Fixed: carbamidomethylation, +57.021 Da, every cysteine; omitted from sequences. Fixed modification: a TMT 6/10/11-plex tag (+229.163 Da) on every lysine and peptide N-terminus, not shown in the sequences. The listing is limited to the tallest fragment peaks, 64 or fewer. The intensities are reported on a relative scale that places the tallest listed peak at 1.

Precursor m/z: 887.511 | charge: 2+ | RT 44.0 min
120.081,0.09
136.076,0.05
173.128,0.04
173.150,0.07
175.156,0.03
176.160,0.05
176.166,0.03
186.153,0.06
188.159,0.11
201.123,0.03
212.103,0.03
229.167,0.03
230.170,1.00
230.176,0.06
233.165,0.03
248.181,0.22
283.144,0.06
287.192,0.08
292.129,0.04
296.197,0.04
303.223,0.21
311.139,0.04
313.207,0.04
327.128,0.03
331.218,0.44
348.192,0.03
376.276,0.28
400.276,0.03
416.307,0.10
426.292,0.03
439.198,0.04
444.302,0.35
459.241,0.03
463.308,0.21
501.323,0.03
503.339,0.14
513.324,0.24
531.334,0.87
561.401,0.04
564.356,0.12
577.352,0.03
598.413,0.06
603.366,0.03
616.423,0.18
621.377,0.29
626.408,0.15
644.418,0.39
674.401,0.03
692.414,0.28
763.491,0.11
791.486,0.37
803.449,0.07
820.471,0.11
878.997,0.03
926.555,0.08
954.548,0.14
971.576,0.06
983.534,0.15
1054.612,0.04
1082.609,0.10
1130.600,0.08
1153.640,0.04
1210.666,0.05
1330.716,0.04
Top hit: TLSIFYQAGTSK (confidence 0.99)
Modifications: only the fixed ones
Matched intensity: 86%
Cleavages seen: 11 of 11
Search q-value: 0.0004
Neutral mass: 1773.007 Da
Labelled peaks:
F immonium 120.081
Y immonium 136.076
LS-CO internal 173.128
LS internal 201.123
tag ion 230.170
FY-CO internal 283.144
YQ internal 292.129
a1 303.223
FY internal 311.139
b1 331.218
SIF internal 348.192
y1 376.276
a2 416.307
b2-H2O 426.292
FYQ internal 439.198
b2 444.302
y2 463.308
a3 503.339
b3-H2O 513.324
b3 531.334
y3 564.356
y4-H2O 603.366
a4 616.423
y4 621.377
b4-H2O 626.408
b4 644.418
y5-H2O 674.401
y5 692.414
a5 763.491
b5 791.486
y6-NH3 803.449
y6 820.471
p-NH3²⁺ 878.997
a6 926.555
b6 954.548
y7 983.534
a7 1054.612
b7 1082.609
y8 1130.600
b8 1153.640
b9 1210.666
y10 1330.716

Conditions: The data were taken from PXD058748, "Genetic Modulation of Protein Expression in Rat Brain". Sample source (organism): Rattus norvegicus. The protein sample was treated with trypsin for digestion. Setup: Orbitrap Fusion, HCD.